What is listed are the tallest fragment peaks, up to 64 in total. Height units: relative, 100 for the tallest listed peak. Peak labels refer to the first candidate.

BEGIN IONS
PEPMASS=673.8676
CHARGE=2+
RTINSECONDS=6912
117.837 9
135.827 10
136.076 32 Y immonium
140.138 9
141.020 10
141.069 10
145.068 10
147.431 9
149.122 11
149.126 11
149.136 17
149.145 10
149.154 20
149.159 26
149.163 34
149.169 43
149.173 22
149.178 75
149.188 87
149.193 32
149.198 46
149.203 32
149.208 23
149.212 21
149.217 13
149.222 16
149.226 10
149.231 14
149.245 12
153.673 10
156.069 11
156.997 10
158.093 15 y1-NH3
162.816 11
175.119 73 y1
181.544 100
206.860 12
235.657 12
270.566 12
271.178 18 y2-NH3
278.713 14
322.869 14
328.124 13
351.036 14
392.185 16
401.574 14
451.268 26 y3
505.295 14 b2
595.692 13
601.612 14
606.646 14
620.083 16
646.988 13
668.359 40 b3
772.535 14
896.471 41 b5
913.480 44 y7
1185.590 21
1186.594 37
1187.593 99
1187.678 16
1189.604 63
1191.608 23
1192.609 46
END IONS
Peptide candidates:
1) (tmtpro)-EAYVEYLR (90%)
Modified residues: a TMTpro tag on the N-terminus
Error: +0.3 ppm
Intensity explained: 19%
Bonds covered: 5 of 7
Protein: VPS9 domain-containing protein 1 (Vps9d1, Q8C190)
Location: 34-41
Protein's organism: Mus musculus

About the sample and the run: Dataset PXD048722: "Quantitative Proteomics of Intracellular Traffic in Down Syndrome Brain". The sample comes from Mus musculus. Experimental condition: strain: Ts65Dn x B6C3F1 offspring; material: cerebral cortex synaptic fraction; extract: Triton-insoluble synaptic fraction. The digestion used trypsin. What were the spectra measured on? Orbitrap Fusion.